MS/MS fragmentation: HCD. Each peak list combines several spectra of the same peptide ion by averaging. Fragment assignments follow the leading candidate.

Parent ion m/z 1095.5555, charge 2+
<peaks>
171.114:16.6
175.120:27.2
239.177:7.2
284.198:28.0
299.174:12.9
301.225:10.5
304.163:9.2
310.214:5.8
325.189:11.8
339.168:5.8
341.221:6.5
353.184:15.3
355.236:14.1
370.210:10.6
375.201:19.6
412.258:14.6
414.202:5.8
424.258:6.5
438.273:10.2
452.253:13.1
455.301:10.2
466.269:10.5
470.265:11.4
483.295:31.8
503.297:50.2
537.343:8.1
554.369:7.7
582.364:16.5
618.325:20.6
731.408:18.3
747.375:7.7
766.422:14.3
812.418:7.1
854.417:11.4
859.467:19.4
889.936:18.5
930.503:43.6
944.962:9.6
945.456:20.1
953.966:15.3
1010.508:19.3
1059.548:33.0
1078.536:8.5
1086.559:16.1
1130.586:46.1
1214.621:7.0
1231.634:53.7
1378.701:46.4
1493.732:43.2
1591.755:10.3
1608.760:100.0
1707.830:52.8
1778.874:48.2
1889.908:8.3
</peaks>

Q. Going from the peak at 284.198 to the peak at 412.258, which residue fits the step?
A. The step is 128.060; glutamine (Q) has residue mass 128.059 and matches it.

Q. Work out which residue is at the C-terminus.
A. The residue is arginine (R).

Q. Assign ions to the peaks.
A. 175.120 is y(1), 304.163 is y(2), 375.201 is y(3), 503.297 is y(4), 618.325 is y(5), 731.408 is y(6), 859.467 is y(7), 930.503 is y(8), 1059.548 is y(9), 1130.586 is y(10), 1231.634 is y(11), 1378.701 is y(12), 1493.732 is y(13), 747.375 is y(13)^2, 1608.760 is y(14), 1707.830 is y(15), 854.417 is y(15)^2, 1778.874 is y(16), 889.936 is y(16)^2, 953.966 is y(17)^2, 1010.508 is y(18)^2, 171.114 is b(2), 284.198 is b(3), 412.258 is b(4), 483.295 is b(5), 582.364 is b(6), 812.418 is b(8), 1889.908 is y(17)-NH3, 944.962 is y(17)-H2O^2, 945.456 is y(17)-NH3^2, 466.269 is b(5)-NH3, 455.301 is a(5), 554.369 is a(6), 1086.559 is p-H2O^2, 299.174 is int QAV, 355.236 is int LLQ, 414.202 is int QAVD

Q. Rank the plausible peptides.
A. GLLQAVDDFTAEAQLDKAER
Probability: 99%